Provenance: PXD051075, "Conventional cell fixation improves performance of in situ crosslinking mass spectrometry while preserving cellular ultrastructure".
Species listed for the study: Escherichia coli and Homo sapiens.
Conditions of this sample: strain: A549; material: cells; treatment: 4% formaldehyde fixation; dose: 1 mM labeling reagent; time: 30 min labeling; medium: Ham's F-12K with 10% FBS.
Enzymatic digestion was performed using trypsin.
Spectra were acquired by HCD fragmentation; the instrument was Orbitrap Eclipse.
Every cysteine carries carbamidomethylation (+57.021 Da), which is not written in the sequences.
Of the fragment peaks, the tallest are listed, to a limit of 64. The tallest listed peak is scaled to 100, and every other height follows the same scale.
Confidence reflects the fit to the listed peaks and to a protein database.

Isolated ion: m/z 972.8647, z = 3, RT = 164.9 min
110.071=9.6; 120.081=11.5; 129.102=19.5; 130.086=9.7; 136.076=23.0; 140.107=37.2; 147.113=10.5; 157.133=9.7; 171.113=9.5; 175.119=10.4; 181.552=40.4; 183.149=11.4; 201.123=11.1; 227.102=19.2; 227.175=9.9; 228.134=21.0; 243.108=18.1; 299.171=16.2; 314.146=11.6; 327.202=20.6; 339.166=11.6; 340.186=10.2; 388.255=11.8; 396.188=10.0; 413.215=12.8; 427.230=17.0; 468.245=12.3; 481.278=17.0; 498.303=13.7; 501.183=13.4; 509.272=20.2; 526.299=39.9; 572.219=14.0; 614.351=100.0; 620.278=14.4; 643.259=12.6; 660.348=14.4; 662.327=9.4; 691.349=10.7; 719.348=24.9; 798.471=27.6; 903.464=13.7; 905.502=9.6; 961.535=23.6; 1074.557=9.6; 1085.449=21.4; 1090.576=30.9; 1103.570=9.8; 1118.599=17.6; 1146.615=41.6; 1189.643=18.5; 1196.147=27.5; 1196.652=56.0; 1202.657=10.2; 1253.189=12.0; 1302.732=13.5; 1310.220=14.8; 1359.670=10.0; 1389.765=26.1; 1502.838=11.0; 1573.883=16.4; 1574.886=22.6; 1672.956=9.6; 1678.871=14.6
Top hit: VAQNLVGPDNVHVALSLVEYK(prop)PELQK
Certainty: probable, 90%
Mods: propionylation on K21
Formula: C132H214N34O40
Monoisotopic mass: 2915.5757 Da
Precursor error: -1.2 ppm
Matched intensity: 67%
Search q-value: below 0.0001
Protein: Structural maintenance of chromosomes protein 2 (SMC2, O95347)
Organism: Homo sapiens
Measured neutral mass: 2915.572 Da
Order not fixed by the main ion series: V1-A2, G7-V11, P22-E23, L24-Q25
Peak annotations: imm. H (110.07); y1-H2O (129.10); y1-NH3 (130.09); imm. Y (136.08); y1 (147.11); b2 (171.11); internal LS (201.12); internal PE (227.10); internal NL (228.13); internal QN (243.11); b3 (299.17); internal AQN (314.15); internal NLV (327.20); internal PEL (340.19); y3 (388.26); b4-NH3 (396.19); b4 (413.22); internal AQNL (427.23); internal PELQ (468.25); a5 (498.30); b5-NH3 (509.27); b5 (526.30); y5 (614.35); internal PDNVHV (662.33); y6 (798.47); y15 2+ (905.50); y7 (961.54); y8 (1090.58); y20 2+ (1146.62); y9 (1189.64); y21 2+ (1196.15); y21 2+ 13C (1196.65); y10 (1302.73); y11 (1389.77); y12 (1502.84); y13 (1573.88); y13 13C (1574.89); y14 (1672.96)